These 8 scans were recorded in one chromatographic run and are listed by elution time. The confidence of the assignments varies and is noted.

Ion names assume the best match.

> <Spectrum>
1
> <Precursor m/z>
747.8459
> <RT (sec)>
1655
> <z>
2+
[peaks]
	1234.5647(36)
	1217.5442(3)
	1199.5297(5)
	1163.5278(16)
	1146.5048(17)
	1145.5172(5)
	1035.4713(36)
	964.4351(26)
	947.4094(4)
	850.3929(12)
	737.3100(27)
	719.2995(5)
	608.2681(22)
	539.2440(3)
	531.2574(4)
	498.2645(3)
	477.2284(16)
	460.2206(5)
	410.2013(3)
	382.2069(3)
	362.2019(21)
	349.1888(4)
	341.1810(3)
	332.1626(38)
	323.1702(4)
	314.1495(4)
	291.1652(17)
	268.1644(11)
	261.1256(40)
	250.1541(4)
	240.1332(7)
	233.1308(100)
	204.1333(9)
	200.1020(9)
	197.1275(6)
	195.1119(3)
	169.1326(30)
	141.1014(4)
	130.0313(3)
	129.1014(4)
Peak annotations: y(2) 204.1333, y(3) 291.1652, y(4) 362.2019, y(5) 477.2284, y(6) 608.2681, y(7) 737.3100, y(8) 850.3929, y(9) 964.4351, y(10) 1035.4713, y(11) 1163.5278, y(12) 1234.5647, b(2) 261.1256, b(3) 332.1626, b(4) 460.2206, b(5) 531.2574, y(1)-H2O 129.1014, y(7)-H2O 719.2995, y(9)-NH3 947.4094, y(11)-H2O 1145.5172, y(11)-NH3 1146.5048, y(12)-NH3 1217.5442, b(2)-CH4SO 197.1275, b(3)-CH4SO 268.1644, b(3)-H2O 314.1495, a(2) 233.1308, AQ internal 200.1020
Proposed peptide: M(+15.99)IAQANIEMDASGK
Conf.: 99%
Monoisotopic mass: 1493.6854 Da; Error: -5.5 ppm; Matched intensity: 86%; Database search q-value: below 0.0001; Species: Flavobacterium johnsoniae; Order not fixed by the main ion series: M1-I2, G13-K14

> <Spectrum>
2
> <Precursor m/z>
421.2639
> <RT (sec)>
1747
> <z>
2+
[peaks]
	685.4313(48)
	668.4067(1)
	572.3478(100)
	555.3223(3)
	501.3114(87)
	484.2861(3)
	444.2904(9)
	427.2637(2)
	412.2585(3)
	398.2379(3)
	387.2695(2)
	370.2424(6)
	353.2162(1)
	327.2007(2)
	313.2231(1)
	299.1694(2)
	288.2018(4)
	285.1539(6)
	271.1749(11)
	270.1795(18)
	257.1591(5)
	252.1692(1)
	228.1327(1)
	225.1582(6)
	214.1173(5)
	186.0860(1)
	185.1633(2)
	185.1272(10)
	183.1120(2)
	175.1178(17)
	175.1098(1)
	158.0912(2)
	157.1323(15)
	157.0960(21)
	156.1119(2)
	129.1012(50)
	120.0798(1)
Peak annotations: y(1) 175.1178, y(2) 288.2018, y(3) 387.2695, y(4) 444.2904, y(5) 501.3114, y(6) 572.3478, y(7) 685.4313, b(2) 157.0960, b(3) 270.1795, b(5) 398.2379, y(1)-NH3 158.0912, y(2)-NH3 271.1749, y(3)-NH3 370.2424, y(4)-NH3 427.2637, y(5)-NH3 484.2861, y(6)-NH3 555.3223, y(7)-NH3 668.4067, b(3)-H2O 252.1692, a(2) 129.1012, prec-H2O++ 412.2585, LA-CO internal 157.1323, LA internal 185.1272, AGG internal 186.0860, GGV internal 214.1173, AGGV internal 285.1539, LAGG internal 299.1694, GGVL internal 327.2007
Proposed peptide: GVLAGGVLR
Conf.: 99%
Monoisotopic mass: 840.5181 Da; Error: -5.8 ppm; Matched intensity: 95%; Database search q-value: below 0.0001; Species: Flavobacterium johnsoniae; Order not fixed by the main ion series: G1-V2

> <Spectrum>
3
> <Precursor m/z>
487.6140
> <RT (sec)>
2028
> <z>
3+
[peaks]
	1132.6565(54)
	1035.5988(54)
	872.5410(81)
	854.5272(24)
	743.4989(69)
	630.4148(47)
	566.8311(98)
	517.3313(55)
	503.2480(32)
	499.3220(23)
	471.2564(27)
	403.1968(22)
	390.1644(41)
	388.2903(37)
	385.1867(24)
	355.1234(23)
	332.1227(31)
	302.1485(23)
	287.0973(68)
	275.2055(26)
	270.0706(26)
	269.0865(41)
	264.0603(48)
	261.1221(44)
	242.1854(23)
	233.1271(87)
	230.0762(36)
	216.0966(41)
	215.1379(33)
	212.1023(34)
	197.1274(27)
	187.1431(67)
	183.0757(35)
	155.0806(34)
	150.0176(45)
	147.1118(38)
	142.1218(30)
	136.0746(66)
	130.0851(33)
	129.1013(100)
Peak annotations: y(1) 147.1118, y(2) 275.2055, y(3) 388.2903, y(4) 517.3313, y(5) 630.4148, y(6) 743.4989, y(7) 872.5410, y(8) 1035.5988, y(9) 1132.6565, y(9)++ 566.8311, b(2) 215.1379, y(1)-H2O 129.1013, y(1)-NH3 130.0851, y(4)-H2O 499.3220, y(7)-H2O 854.5272, b(2)-H2O 197.1274, a(2) 187.1431, NP internal 212.1023, TN internal 216.0966, PY-CO internal 233.1271, LK internal 242.1854, PY internal 261.1221, PYE internal 390.1644, PYEL internal 503.2480, immonium Y 136.0746
Proposed peptide: ITNPYELIELKK
Conf.: 99%
Monoisotopic mass: 1459.8286 Da; Error: -5.8 ppm; Matched intensity: 71%; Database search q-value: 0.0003; Species: Flavobacterium johnsoniae; Order not fixed by the main ion series: I1-T2

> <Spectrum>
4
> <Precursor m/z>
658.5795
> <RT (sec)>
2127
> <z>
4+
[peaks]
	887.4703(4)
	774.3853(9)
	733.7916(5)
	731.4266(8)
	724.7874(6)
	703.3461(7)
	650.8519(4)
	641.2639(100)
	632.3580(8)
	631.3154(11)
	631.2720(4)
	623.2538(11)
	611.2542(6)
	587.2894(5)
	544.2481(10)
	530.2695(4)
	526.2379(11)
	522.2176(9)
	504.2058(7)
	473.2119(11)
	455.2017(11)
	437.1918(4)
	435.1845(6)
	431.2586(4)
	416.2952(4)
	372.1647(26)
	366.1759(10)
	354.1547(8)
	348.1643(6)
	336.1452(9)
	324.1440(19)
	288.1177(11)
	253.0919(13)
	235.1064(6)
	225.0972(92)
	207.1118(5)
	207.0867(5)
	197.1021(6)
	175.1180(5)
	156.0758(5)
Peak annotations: y(5) 632.3580, y(6) 731.4266, b(2) 253.0919, b(3) 366.1759, b(3)-H2O 348.1643, a(2) 225.0972, HTFS internal 473.2119, KDYH internal 544.2481
Proposed peptide: HDIPM(+15.99)KDYHTFSLDALVDELKK
Conf.: 60%

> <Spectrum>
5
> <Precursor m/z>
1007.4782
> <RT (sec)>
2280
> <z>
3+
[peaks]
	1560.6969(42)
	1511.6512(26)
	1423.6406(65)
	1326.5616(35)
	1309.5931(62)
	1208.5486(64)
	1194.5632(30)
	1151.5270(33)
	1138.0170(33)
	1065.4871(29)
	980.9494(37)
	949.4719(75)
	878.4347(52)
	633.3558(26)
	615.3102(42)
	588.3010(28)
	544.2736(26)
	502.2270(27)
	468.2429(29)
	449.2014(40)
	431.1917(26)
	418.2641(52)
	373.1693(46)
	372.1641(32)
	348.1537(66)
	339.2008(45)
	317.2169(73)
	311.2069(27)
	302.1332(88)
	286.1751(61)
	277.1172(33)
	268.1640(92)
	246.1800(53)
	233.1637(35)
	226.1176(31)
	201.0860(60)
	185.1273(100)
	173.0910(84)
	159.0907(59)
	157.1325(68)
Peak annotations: y(2) 246.1800, y(3) 317.2169, y(4) 418.2641, y(6) 633.3558, y(9) 878.4347, y(10) 949.4719, y(12) 1151.5270, y(13) 1208.5486, y(14) 1309.5931, y(15) 1423.6406, y(16) 1560.6969, y(20)++ 980.9494, y(23)++ 1138.0170, b(2) 185.1273, b(3) 286.1751, b(3)-H2O 268.1640, b(4)-H2O 339.2008, b(5)-H2O 468.2429, b(6)-H2O 615.3102, a(2) 157.1325, AT internal 173.0910, AE internal 201.0860, EF internal 277.1172, TAE internal 302.1332, AEF internal 348.1537, GAWG internal 372.1641, ATAE internal 373.1693, TAEF internal 449.2014, immonium W 159.0907
Proposed peptide: LATAEFIGAWGLTEHNTGSDAGGMNTTAVK
Conf.: 99%
Monoisotopic mass: 3019.4345 Da; Error: -7.2 ppm; Matched intensity: 83%; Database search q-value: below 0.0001; Species: Flavobacterium johnsoniae; Order not fixed by the main ion series: L1-A2, A4-I7, G8-W10, G11-E14, S19-D20, G22-M24, N25-T26, V29-K30

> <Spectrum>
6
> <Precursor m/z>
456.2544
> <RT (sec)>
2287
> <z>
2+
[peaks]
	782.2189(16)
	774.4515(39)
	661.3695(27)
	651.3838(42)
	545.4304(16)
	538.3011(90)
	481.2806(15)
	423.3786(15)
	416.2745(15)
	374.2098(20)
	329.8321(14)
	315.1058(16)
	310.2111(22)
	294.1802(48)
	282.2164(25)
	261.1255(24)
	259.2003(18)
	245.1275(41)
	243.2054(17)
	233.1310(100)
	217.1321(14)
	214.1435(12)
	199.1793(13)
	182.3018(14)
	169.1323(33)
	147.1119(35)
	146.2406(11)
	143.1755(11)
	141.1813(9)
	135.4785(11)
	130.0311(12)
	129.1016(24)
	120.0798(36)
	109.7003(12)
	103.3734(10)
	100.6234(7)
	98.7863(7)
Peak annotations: y(1) 147.1119, y(2) 294.1802, y(4) 538.3011, y(5) 651.3838, b(2) 261.1255, b(3) 374.2098, y(1)-H2O 129.1016, b(3)-CH4SO 310.2111, a(2) 233.1310, PF-CO internal 217.1321, PF internal 245.1275, immonium F 120.0798
Proposed peptide: M(+15.99)ILPFFK
Conf.: 95%
Monoisotopic mass: 910.4986 Da; Error: -4.8 ppm; Matched intensity: 56%; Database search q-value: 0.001; Species: Flavobacterium johnsoniae; Order not fixed by the main ion series: M1-I2, P4-F5

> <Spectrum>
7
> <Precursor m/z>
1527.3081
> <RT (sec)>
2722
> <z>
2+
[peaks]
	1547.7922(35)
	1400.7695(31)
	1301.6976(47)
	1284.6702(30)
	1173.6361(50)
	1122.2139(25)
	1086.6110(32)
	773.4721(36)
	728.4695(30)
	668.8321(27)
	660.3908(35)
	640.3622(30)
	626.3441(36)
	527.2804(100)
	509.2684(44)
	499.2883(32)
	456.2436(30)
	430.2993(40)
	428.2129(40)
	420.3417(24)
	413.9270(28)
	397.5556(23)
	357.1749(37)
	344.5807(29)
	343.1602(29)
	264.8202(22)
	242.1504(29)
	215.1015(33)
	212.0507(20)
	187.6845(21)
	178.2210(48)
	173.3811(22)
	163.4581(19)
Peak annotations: y(4) 430.2993, y(6) 660.3908, y(7) 773.4721, y(10) 1086.6110, y(11) 1173.6361, y(12) 1301.6976, y(13) 1400.7695, y(14) 1547.7922, b(5) 527.2804, b(6) 626.3441, y(12)-NH3 1284.6702, b(5)-H2O 509.2684, a(5) 499.2883, DV internal 215.1015, LQ internal 242.1504, QDV internal 343.1602, LQD internal 357.1749, ALQD internal 428.2129, LQDV internal 456.2436
Proposed peptide: VALQDVINPLTNEVM(+15.99)VQSGQQITEAIVK
Conf.: 90%
Monoisotopic mass: 3052.6115 Da; Error: -3.2 ppm; Matched intensity: 67%; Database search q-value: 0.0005; Species: Flavobacterium johnsoniae; Order not fixed by the main ion series: V1-D5, I7-V14, G19-Q21, T23-E24, A25-K28

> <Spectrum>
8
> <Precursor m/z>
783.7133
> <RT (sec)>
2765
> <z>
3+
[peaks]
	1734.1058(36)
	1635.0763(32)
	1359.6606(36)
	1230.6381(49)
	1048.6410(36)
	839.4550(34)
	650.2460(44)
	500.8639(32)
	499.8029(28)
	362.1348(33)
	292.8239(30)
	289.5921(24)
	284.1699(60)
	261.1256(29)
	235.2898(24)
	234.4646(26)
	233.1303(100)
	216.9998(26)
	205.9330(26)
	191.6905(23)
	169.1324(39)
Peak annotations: y(2) 284.1699, y(7) 839.4550, y(10) 1230.6381, y(11) 1359.6606, b(2) 261.1256, b(5) 650.2460, a(2) 233.1303
Proposed peptide: M(+15.99)IMEELNIEYDLAEELLHK
Conf.: 90%
Monoisotopic mass: 2348.1280 Da; Error: -4.2 ppm; Matched intensity: 46%; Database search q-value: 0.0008; Species: Flavobacterium johnsoniae; Order not fixed by the main ion series: M1-I2, M3-E5, L6-I8, Y10-L12, A13-L17, H18-K19

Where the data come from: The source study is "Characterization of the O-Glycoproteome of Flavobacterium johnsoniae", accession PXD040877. This sample is of Flavobacterium johnsoniae UW101 origin. The proteins were cleaved with trypsin. The mass spectrometer used for acquisition was Orbitrap Fusion Lumos.